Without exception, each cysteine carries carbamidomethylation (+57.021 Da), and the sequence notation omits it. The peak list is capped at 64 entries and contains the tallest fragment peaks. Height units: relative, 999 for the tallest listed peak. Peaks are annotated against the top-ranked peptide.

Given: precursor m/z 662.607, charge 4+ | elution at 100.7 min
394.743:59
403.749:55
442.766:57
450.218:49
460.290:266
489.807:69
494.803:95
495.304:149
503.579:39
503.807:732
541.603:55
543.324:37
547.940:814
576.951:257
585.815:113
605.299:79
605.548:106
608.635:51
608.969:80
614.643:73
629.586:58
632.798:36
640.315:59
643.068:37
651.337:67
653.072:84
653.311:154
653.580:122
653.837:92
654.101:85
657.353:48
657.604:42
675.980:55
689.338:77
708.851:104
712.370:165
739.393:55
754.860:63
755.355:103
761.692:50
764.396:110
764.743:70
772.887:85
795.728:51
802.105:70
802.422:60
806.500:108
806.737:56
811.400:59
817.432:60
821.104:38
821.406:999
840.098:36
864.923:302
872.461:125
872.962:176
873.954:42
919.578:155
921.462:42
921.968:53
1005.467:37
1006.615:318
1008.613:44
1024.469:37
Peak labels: 821.406 (y17 2+) | 547.940 (y17 3+) | 503.807 (b9 2+) | 1006.615 (b9) | 864.923 (y18 2+) | 460.290 (b8 2+) | 576.951 (y18 3+) | 919.578 (b8) | 495.304 (b4) | 585.815 (y13 2+) | 708.851 (y15 2+) | 494.803 (b9-H2O 2+) | 772.887 (y16 2+) | 614.643 (y19 3+) | 651.337 (y14 2+) | 802.422 (b15-H2O 2+) | 394.743 (b7-H2O 2+) | 403.749 (b7 2+) | 739.393 (b13 2+) | 921.968 (y19 2+ iso1) | 921.462 (y19 2+) | 543.324 (b10-H2O 2+)
Best hit: RQPIPTLLSPQDMGSPGGSALGSPRK (high)
Mods: none
Calculated mass: 2646.3912 Da
Bond coverage: 8 of 25
Protein's organism: Mus musculus
Residues whose order the peaks leave open: R1-I4, P5-L7, G14-K26

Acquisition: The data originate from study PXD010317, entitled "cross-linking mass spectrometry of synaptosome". Sample species: Mus musculus. Sample conditions: run type: fraction series; strain: C57BL/6; material: cerebellum; extract: synaptosome fraction; treatment: DSSO cross-linking; fraction: SCX fraction 18. Proteolysis was carried out with trypsin. For these measurements the instrument was LTQ Orbitrap Elite and fragmentation was done by CID.